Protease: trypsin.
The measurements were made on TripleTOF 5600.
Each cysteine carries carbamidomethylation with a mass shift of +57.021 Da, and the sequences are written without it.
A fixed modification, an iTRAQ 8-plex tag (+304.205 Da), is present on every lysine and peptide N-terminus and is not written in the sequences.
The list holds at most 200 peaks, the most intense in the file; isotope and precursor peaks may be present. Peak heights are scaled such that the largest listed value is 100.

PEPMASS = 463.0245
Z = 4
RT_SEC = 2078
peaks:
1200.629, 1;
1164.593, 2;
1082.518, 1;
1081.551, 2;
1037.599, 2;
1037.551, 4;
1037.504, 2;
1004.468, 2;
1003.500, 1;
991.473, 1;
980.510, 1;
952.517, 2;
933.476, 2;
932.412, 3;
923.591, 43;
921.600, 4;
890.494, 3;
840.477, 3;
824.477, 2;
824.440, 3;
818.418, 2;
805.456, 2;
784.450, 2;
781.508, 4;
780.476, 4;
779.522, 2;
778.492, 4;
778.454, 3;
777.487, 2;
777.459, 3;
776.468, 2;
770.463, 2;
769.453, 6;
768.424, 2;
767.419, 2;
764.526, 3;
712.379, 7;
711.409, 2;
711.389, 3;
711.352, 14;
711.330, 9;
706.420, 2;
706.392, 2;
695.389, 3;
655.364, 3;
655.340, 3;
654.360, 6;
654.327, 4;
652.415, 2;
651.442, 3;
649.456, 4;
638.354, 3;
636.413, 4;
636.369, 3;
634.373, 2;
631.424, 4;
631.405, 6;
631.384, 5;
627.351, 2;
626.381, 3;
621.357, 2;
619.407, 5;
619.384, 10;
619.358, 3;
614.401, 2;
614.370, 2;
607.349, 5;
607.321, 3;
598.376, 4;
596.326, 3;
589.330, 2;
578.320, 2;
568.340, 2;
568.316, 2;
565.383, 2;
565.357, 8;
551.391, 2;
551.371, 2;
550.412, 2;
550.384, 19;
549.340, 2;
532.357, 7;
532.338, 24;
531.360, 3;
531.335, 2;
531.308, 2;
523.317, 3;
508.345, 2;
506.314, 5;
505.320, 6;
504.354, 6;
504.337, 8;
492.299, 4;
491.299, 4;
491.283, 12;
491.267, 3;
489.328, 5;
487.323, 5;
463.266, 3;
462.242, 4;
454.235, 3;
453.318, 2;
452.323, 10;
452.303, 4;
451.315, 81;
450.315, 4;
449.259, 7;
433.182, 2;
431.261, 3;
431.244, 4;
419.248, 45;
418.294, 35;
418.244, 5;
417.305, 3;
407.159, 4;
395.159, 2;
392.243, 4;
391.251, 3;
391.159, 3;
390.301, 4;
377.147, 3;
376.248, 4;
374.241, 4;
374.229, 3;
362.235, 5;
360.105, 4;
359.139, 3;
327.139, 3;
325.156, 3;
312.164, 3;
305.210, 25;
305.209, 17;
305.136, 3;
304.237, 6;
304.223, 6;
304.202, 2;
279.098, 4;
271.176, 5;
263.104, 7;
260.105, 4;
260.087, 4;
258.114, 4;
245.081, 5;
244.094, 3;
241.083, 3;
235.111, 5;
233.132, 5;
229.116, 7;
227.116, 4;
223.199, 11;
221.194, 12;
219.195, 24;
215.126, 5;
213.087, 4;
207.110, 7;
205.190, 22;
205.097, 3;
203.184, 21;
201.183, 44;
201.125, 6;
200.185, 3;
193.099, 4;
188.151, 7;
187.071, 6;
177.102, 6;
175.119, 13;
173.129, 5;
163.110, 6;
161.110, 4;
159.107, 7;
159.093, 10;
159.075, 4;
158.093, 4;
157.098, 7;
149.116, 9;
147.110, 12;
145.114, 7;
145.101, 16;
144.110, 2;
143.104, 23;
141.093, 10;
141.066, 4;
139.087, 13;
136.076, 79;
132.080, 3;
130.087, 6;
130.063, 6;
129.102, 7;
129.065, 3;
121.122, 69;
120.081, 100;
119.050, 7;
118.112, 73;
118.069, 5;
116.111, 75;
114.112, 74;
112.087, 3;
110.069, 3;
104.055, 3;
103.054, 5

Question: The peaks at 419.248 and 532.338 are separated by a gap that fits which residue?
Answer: Spacing 113.090 -> leucine or isoleucine (L/I), residue mass 113.084.

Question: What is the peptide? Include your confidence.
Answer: NLVFSDGYVVK, probable

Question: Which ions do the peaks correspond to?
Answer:
ion	m/z
reporter	114.112
reporter	116.111
reporter	118.112
reporter	121.122
immonium Y	136.076
int. SDG	260.087
intact tag	305.210
b(1)	419.248
y(1)	451.315
a(2)	504.337
b(2)	532.338
y(2)	550.384
y(2) isotope	551.391
b(3)	631.405
y(3)	649.456
b(7)	1037.551